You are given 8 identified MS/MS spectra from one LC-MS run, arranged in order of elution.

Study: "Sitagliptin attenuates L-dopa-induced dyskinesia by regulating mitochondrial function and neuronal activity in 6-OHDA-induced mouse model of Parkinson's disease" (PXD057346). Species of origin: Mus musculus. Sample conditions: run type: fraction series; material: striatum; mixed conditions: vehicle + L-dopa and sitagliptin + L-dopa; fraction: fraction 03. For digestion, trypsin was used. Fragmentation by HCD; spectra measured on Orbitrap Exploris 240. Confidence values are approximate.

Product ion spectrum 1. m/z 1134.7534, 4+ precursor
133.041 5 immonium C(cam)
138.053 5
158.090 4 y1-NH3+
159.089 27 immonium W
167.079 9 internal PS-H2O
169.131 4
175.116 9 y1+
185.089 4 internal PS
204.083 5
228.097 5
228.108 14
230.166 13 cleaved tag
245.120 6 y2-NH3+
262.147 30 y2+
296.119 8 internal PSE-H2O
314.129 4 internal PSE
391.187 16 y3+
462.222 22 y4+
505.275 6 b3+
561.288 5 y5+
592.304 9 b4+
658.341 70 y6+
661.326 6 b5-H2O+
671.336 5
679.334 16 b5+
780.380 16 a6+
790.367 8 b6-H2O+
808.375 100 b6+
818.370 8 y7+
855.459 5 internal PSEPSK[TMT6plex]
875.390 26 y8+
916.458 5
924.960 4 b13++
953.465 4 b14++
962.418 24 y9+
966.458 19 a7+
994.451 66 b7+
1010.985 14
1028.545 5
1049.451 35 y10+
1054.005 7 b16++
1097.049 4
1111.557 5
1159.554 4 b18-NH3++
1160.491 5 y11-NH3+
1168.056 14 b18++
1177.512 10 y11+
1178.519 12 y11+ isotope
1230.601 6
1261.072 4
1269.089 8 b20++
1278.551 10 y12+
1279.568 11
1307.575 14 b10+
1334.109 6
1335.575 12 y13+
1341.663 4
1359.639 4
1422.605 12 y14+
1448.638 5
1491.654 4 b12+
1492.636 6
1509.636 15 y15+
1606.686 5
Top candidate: [TMT6plex]-TSSSSEWPSEPSK[TMT6plex]GNSLDSDEC[Carbamidomethyl]SLSSGTQSSGC[Carbamidomethyl]PVAESR picked at isotope +1, near certain, 99%

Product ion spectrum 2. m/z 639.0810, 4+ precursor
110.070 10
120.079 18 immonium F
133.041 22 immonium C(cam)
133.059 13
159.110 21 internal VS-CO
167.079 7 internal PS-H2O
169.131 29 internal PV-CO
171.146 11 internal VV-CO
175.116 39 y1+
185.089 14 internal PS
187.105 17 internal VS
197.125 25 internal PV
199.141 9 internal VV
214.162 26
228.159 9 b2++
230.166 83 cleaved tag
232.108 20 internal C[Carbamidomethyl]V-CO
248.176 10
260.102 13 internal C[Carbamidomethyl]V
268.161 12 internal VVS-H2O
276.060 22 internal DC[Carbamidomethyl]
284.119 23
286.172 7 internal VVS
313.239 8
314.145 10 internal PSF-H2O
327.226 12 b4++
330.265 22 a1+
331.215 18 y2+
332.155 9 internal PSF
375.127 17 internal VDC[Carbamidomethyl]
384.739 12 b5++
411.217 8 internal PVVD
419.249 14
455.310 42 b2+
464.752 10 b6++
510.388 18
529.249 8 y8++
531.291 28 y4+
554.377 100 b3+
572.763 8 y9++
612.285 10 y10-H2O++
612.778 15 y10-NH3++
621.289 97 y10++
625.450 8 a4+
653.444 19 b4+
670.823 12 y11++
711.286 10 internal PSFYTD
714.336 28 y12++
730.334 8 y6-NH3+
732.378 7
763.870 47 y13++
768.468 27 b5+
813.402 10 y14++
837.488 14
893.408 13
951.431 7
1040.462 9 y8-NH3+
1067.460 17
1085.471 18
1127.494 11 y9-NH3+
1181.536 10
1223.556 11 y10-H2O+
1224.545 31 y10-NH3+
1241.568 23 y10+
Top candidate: K[TMT6plex]PVVDC[Carbamidomethyl]VVSVPSFYTDAERR, near certain, 98%

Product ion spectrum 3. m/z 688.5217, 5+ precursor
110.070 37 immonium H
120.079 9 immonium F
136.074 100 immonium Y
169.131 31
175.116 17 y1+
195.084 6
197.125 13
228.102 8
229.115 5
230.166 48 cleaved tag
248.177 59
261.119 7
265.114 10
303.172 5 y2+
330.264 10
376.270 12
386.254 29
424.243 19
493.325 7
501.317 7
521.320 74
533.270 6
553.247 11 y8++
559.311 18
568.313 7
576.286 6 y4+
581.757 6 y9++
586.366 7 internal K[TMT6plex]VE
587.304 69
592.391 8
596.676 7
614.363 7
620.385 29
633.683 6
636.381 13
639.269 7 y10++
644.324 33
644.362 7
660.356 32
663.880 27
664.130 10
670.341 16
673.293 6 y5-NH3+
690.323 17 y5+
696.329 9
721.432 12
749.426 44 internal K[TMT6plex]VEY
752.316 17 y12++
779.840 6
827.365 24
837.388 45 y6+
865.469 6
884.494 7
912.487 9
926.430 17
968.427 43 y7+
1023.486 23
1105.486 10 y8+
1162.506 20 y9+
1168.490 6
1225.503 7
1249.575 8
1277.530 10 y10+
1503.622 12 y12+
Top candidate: [TMT6plex]-YK[TMT6plex]VEYPVMYSTDPEN[Deamidated]GHMFNC[Carbamidomethyl]IQR picked at isotope +1, very likely, 90%

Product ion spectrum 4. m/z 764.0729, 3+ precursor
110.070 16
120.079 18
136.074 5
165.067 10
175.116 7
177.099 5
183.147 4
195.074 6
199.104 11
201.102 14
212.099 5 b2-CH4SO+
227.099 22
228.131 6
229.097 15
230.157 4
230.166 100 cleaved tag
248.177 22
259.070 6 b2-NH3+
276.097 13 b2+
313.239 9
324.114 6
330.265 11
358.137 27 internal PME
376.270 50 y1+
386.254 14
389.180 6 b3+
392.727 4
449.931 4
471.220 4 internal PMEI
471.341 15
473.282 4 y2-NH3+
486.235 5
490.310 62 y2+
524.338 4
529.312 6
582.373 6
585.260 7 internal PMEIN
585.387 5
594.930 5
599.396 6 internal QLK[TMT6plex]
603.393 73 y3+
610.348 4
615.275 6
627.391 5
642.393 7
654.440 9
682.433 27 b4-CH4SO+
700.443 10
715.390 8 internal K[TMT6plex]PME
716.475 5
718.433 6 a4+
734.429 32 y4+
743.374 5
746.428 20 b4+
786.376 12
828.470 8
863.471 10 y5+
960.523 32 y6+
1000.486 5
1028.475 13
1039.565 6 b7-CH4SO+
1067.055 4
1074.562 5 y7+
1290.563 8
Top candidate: M[Oxidation]QLK[TMT6plex]PMEINPEMLNK[TMT6plex], near certain, 99%

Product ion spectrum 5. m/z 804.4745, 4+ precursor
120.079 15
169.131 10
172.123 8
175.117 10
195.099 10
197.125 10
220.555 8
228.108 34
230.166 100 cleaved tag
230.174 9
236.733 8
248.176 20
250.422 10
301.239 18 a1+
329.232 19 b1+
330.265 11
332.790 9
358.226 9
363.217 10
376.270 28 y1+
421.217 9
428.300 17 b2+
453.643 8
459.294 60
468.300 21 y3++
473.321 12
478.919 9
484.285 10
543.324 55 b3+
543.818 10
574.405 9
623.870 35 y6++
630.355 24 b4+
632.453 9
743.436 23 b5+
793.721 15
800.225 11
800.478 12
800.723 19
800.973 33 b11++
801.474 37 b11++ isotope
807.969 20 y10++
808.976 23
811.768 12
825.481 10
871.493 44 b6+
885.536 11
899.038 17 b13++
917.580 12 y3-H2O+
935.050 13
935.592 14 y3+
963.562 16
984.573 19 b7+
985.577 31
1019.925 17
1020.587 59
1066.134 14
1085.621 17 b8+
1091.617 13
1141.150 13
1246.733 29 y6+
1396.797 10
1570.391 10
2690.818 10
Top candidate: [TMT6plex]-VVDSLQLTGTK[TMT6plex]PVATPVDW[Oxidation]K[TMT6plex]K[TMT6plex], very likely, 90%

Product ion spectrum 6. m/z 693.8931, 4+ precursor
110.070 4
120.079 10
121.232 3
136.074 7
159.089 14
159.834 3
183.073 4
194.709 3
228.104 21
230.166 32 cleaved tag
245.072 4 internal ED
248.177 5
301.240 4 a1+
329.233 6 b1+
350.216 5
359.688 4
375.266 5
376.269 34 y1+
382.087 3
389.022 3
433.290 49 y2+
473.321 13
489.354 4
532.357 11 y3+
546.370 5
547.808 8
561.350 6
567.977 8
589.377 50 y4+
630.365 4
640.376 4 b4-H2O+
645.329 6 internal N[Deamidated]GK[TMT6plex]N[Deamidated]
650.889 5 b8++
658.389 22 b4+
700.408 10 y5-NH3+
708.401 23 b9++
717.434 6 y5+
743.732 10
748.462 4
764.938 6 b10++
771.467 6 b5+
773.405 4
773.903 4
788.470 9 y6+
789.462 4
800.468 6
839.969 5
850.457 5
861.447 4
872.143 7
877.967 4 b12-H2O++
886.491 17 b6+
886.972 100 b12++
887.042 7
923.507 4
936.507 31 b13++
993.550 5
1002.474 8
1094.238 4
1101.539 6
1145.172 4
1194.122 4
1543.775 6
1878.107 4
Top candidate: [TMT6plex]-VISELN[Deamidated]GK[TMT6plex]N[Deamidated]IEDVIAQGVGK[TMT6plex], near certain, 99%

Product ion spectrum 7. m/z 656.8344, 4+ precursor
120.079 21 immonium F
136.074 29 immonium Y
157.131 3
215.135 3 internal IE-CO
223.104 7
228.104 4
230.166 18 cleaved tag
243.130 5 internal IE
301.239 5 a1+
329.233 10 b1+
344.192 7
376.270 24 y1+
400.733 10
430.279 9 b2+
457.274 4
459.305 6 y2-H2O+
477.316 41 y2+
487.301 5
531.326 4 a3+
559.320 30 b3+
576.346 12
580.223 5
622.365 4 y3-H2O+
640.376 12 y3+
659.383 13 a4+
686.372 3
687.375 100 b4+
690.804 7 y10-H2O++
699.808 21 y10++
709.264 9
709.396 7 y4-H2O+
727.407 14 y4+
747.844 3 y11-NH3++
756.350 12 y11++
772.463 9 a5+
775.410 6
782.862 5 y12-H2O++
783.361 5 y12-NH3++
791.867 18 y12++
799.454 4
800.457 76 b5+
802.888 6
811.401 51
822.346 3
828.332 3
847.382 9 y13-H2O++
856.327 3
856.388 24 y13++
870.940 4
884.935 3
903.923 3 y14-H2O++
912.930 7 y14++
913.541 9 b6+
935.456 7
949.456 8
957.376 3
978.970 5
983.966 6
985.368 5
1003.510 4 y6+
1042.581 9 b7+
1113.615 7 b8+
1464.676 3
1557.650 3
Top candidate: [TMT6plex]-VTEQLIEAISNGDFESYTK[TMT6plex] with a sodium ion in place of a proton (+21.982 Da); the site is not settled, very likely, 90%

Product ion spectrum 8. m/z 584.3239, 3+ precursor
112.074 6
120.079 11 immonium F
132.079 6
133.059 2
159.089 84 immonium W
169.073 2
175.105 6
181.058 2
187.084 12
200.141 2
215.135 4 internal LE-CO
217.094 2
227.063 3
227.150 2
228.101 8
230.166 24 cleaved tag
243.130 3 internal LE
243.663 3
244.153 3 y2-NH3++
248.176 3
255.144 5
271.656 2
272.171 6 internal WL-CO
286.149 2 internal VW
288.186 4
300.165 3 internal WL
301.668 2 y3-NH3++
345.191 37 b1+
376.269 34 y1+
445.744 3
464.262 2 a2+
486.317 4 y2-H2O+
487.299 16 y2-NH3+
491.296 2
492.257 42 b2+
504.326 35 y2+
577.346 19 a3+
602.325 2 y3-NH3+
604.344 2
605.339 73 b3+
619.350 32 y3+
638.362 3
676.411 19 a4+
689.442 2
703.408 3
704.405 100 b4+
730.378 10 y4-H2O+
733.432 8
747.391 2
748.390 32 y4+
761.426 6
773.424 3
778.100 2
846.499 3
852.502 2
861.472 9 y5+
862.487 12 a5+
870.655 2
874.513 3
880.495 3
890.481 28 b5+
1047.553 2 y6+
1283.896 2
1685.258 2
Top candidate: [TMT6plex]-N[Deamidated]FIVWLEDQK[TMT6plex], near certain, 99%